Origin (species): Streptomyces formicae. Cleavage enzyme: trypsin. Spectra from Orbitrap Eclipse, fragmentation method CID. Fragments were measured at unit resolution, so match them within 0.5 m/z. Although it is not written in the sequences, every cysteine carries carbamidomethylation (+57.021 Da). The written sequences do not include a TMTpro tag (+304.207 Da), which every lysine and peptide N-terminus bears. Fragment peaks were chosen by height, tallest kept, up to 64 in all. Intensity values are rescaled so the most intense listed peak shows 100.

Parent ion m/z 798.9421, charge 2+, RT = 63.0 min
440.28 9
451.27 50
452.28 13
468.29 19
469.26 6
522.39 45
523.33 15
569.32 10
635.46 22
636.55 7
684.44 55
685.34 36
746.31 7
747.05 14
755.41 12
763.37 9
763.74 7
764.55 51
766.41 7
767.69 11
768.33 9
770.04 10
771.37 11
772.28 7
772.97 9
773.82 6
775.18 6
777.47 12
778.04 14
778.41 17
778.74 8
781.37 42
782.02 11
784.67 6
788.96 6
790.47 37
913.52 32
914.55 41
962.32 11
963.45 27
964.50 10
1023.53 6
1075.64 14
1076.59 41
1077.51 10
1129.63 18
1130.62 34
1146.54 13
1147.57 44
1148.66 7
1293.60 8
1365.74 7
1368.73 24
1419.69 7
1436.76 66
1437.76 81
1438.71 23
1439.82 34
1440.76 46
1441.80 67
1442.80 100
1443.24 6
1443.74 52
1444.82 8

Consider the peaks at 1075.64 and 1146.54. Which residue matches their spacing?
Taking the difference yields 70.90, in agreement with alanine (A), residue mass 71.04.

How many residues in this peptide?
8 amino acid residues.

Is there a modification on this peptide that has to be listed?
No, nothing to report.

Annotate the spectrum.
{"440.28": "a1", "451.27": "y1", "452.28": "y1 isotope", "468.29": "b1", "469.26": "b1 isotope", "522.39": "y2", "523.33": "y2 isotope", "569.32": "b2", "635.46": "y3", "636.55": "y3 isotope", "684.44": "b3", "771.37": "a4", "781.37": "b4-H2O", "913.52": "y5", "962.32": "b5", "1075.64": "b6", "1129.63": "y7", "1146.54": "b7"}

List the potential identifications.
  YTDDYIAK - secure

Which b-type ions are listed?
b1, b2, b3, b5, b6 and b7.

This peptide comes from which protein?
Beta-galactosidase (KY5_7374, A0A291QLF4), residues 801 to 808.